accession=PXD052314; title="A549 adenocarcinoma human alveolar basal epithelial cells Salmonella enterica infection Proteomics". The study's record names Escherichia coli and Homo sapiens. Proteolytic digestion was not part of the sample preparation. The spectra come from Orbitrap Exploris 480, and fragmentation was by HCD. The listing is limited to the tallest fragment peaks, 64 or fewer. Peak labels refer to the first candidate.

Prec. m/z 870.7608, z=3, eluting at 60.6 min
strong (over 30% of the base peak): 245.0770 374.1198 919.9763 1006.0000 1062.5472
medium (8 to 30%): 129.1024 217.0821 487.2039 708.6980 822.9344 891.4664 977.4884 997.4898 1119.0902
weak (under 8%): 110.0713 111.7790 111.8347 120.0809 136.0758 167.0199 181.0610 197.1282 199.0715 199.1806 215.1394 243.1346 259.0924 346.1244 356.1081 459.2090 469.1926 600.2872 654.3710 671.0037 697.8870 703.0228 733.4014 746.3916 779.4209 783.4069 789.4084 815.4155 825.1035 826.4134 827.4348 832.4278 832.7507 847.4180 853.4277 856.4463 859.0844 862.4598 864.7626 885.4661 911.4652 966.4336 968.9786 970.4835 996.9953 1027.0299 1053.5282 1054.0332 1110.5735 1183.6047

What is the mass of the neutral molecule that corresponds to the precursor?
(m/z − 1.00728) × 3 = 2609.261 Da.

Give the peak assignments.
1006.0000 (y18²⁺), 374.1198 (b3), 1062.5472 (y19²⁺), 245.0770 (b2), 919.9763 (y16²⁺), 487.2039 (b4), 217.0821 (a2), 822.9344 (y14²⁺), 977.4884 (y17²⁺), 1119.0902 (y20²⁺), 997.4898 (y18-NH3²⁺), 891.4664 (y15²⁺), 746.3916 (y20³⁺), 1183.6047 (y21²⁺), 697.8870 (y12²⁺), 864.7626 (precursor-H2O³⁺), 789.4084 (y21³⁺), 779.4209 (y13²⁺), 1054.0332 (y19-NH3²⁺), 110.0713 (imm. H), 996.9953 (y18-H2O²⁺), 654.3710 (y11²⁺), 243.1346 (EL internal), 215.1394 (LT internal), 356.1081 (b3-H2O), 136.0758 (imm. Y), 459.2090 (a4), 600.2872 (b5), 469.1926 (b4-H2O), 1053.5282 (y19-H2O²⁺), 733.4014 (y6), 346.1244 (a3), 911.4652 (y16-NH3²⁺), 197.1282 (LT-H2O internal), 259.0924 (EE internal), 1110.5735 (y20-NH3²⁺), 853.4277 (y7-NH3), 968.9786 (y17-NH3²⁺)

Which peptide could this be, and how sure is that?
DEELLGDGHSYSPRAIHSWLTRA
Assignment confidence: 0.99